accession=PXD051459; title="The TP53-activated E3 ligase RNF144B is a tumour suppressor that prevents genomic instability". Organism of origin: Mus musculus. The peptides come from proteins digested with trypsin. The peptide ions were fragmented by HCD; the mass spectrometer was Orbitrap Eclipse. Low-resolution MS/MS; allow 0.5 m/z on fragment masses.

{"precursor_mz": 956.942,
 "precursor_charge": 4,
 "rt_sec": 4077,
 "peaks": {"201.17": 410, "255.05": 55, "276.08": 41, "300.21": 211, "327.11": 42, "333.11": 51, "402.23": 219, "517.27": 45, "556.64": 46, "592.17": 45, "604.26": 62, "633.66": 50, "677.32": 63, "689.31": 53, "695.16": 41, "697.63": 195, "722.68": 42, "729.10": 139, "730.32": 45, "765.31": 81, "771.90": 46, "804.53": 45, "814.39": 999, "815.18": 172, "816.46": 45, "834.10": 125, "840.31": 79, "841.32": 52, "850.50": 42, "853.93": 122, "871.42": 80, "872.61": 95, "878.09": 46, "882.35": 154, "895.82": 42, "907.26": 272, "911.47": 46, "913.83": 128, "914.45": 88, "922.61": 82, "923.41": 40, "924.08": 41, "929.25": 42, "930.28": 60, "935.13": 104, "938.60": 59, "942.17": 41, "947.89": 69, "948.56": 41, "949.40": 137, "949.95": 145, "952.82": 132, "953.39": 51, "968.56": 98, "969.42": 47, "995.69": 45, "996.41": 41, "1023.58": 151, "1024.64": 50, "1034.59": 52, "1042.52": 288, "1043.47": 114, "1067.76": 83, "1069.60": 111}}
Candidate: SLVLQRPQTWGDC(+57.02)VTWAC(+57.02)HHWHTQYC(+57.02)N(+0.98)NIR - 95%
Modifications: carbamidomethylation on C13, carbamidomethylation on C18, carbamidomethylation on C26 and deamidation on N27 | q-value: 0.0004 | Organism: Mus musculus
Explained peaks: 201.17 [b_2], 300.21 [b_3], 402.23 [y_3], 517.27 [y_4], 677.32 [y_5], 697.63 [b_6], 729.10 [y_16(3+)], 765.31 [y_11(2+)], 834.10 [y_12(2+)], 840.31 [y_6], 841.32 [y_6 13C], 853.93 [y_19(3+)], 871.42 [b_15(2+)], 922.61 [b_8], 935.13 [y_21(3+)], 949.40 [y_14(2+)], 952.82 [prec-18(4+)], 968.56 [y_7], 969.42 [y_7 13C], 1023.58 [b_9], 1024.64 [b_9 13C], 1042.52 [y_15(2+)], 1069.60 [y_8]